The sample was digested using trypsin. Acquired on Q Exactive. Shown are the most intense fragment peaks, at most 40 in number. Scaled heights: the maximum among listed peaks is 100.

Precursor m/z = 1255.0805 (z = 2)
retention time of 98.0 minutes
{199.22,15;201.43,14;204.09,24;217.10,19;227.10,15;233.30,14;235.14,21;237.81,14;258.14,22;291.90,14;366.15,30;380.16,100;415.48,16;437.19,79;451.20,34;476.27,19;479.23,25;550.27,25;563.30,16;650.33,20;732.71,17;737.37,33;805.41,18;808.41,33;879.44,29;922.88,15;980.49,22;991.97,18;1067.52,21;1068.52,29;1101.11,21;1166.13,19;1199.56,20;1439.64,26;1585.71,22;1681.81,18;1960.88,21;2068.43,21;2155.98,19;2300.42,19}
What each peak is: 476.27 [y4], 563.30 [y5 +S], 650.33 [y6 +S], 737.37 [y7 +S], 808.41 [y8 +A], 879.44 [y9 +A], 980.49 [y10 +T], 1067.52 [y11 +S], 217.10 [b2 +LC], 380.16 [b3 +Y], 479.23 [b4 +V], 550.27 [b5 +A], 258.14 [y2-H2O], 366.15 [int CYV], 437.19 [int CYVA]
Putative IDs:
#1 LCYVALDFEQEMSTAASSSSLEK: 99%
Modifications: none
Precursor error: +2.6 ppm
Intensity explained: 50%
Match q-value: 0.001
Observed mass: 2508.146 Da